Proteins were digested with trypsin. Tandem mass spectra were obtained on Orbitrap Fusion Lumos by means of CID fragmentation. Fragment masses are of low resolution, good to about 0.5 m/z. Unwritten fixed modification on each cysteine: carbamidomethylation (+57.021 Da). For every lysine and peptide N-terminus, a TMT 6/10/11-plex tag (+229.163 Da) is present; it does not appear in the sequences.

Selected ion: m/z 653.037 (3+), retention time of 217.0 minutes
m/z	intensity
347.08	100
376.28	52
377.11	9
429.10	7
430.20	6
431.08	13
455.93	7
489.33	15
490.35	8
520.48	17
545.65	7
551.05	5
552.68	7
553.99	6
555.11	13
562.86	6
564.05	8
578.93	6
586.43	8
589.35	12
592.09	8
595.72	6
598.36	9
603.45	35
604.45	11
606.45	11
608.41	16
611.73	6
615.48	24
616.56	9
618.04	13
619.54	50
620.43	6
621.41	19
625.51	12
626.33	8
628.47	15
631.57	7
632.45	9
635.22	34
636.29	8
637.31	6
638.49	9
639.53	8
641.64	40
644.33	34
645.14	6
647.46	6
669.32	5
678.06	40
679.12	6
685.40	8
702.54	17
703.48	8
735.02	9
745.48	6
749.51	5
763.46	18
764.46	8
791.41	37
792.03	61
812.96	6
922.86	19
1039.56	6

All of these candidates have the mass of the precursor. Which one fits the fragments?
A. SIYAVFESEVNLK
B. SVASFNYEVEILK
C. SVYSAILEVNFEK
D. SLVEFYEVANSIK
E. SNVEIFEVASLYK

Answer: A (SIYAVFESEVNLK). The b and y ions that match come to 8 for A, 2 for B, 3 for C, 5 for D and 3 for E.

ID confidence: high
Assignments: 376.28: y1, 489.33: y2, 603.45: y3, 702.54: y4, 763.46: b5, 455.93: b6²⁺, 1039.56: b7, 520.48: b7²⁺, 564.05: b8²⁺, 628.47: b9²⁺, 678.06: b10²⁺, 735.02: b11²⁺, 791.41: b12²⁺, 586.43: y3-NH3, 638.49: y9-H2O²⁺, 745.48: b5-H2O, 619.54: b9-H2O²⁺, 377.11: y1 iso1, 604.45: y3 iso1, 703.48: y4 iso1